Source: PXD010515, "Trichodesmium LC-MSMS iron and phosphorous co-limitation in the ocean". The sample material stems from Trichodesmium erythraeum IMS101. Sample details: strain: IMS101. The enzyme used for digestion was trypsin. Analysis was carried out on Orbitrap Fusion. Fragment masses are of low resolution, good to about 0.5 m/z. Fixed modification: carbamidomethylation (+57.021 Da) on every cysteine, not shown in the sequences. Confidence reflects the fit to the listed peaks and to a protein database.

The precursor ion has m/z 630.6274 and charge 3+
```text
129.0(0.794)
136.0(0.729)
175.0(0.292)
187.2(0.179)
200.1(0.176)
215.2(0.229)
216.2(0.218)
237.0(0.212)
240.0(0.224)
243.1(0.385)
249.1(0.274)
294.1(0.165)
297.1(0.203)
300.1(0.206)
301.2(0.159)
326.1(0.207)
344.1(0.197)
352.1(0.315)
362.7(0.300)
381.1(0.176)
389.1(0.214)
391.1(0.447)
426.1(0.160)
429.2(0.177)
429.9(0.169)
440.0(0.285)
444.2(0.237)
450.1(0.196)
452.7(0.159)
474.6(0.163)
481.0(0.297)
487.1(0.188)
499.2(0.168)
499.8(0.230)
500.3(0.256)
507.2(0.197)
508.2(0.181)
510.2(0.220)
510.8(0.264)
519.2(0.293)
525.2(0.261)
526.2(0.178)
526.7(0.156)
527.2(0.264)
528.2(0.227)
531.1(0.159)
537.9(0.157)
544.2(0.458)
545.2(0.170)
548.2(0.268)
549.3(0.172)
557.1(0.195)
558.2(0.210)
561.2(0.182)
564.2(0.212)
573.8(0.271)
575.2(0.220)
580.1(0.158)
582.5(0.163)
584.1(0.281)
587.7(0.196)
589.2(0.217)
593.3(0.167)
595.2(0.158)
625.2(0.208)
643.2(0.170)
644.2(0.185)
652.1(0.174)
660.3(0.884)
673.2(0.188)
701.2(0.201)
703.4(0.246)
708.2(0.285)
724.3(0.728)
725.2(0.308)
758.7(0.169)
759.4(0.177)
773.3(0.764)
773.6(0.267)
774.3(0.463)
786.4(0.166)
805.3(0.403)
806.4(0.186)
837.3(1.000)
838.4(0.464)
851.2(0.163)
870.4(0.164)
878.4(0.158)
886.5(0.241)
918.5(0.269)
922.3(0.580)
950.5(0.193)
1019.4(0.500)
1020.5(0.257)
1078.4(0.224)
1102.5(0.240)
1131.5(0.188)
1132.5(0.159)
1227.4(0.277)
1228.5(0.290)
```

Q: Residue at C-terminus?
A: Arginine (R).

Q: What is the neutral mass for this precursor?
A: Applying (m/z − 1.00728) × 3 yields 1888.860 Da.

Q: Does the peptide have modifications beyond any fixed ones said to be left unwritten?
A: Yes, this peptide carries oxidation on M4 and oxidation on M13.

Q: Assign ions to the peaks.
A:
- 136.0: imm(Y)
- 175.0: y1
- 240.0: b2-NH3
- 297.1: b3-NH3
- 362.7: y5²⁺
- 450.1: y3
- 527.2: b9²⁺
- 544.2: b5-H2O
- 545.2: b5-H2O M+1
- 564.2: y4
- 708.2: b6-NH3
- 724.3: y5
- 837.3: y6
- 838.4: y6 M+1
- 950.5: y7
- 1078.4: y8

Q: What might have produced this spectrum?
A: QQGM[+15.9949]TYSQLICNM[+15.9949]KR
Probability: 99%

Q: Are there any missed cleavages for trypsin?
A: Cleavage was missed after K14, for a total of 1.

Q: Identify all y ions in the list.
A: y1, y3, y4, y5, y6, y7 and y8.

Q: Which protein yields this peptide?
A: Large ribosomal subunit protein bL20 (rplT, Q114D6), residues 71 to 85.